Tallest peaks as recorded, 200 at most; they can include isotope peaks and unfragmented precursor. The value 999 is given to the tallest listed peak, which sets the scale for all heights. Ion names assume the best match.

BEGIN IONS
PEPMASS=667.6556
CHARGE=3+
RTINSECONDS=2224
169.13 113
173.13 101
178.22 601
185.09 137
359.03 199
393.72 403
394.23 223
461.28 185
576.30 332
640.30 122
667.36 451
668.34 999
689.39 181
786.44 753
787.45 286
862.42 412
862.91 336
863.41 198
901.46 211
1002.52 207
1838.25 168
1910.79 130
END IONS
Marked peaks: 461.28 y5 | 576.30 y6 | 689.39 y7 | 786.44 y8 | 393.72 y8 2+ | 901.46 y9 | 1002.52 y10 | 173.13 a2 | 394.23 y8 2+ isotope
Matches: {"VTTADNFSYTDPIDGSVAK": 0.90}
Modifications: none; Intensity explained: 38%; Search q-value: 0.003; From protein: Uncharacterized protein (I4F81_012622, A0ACC3CJL4); Location: 492-510; Measured neutral mass: 1999.945 Da

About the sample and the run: The biological source of the sample is Pyropia haitanensis. Recorded for this sample: material: thalli; treatment: desiccation to 5% relative water content. Enzyme used for proteolysis: trypsin. Data were collected with HCD fragmentation on Orbitrap Fusion Lumos.